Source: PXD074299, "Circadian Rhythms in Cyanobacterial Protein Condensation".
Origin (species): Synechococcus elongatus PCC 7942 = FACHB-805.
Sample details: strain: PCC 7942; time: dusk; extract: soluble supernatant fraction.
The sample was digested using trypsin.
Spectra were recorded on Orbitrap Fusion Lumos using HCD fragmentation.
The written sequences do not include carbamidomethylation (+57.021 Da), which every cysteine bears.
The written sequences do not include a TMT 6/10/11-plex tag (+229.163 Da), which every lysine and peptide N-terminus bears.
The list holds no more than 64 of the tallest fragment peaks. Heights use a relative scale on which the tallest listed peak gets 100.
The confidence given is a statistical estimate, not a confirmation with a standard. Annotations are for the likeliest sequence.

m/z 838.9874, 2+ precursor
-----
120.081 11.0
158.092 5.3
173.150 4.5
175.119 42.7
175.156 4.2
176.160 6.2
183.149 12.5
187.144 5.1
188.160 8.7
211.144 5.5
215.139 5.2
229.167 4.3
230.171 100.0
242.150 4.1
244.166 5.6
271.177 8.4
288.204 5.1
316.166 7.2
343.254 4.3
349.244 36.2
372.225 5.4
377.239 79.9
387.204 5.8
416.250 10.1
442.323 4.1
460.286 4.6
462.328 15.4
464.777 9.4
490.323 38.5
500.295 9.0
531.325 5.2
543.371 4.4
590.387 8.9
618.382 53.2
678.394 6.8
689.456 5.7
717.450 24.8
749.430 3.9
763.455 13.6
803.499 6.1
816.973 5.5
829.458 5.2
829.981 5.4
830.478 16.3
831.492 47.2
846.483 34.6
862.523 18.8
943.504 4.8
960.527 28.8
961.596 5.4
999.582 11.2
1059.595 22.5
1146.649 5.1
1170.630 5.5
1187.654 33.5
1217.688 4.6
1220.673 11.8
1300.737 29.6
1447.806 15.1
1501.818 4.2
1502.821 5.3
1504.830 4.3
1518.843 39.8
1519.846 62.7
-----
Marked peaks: 230.171 cleaved tag; 377.239 b1; 618.382 b3; 831.492 b5; 175.119 y1; 490.323 b2; 349.244 a1; 846.483 y8; 1187.654 y11; 1300.737 y12; 960.527 y9; 717.450 b4; 1059.595 y10; 830.478 parent-NH3 2+; 462.328 a2; 999.582 b7; 120.081 imm F; 590.387 a3; 271.177 y2-NH3; 316.166 internal PAF; 678.394 y6; 803.499 a5; 387.204 internal PAFA; 689.456 a4; 1170.630 y11-NH3; 829.981 parent-H2O 2+; 372.225 y3-NH3; 158.092 y1-NH3; 215.139 internal TL; 531.325 y5; 829.458 y8-NH3; 1146.649 b8; 288.204 y2; 187.144 internal TL-CO; 943.504 y9-NH3; 460.286 y4; 1217.688 b9; 242.150 internal IQ; 749.430 y7
Interpretation: FIQVNPAFAATLR (near certain, 99%)
PTMs: only the fixed ones
Elemental formula: C76[13C]4H126N19[15N]O19
Precursor error: -0.6 ppm
Observed mass: 1675.960 Da
Order not shown by the fragments: A10-T11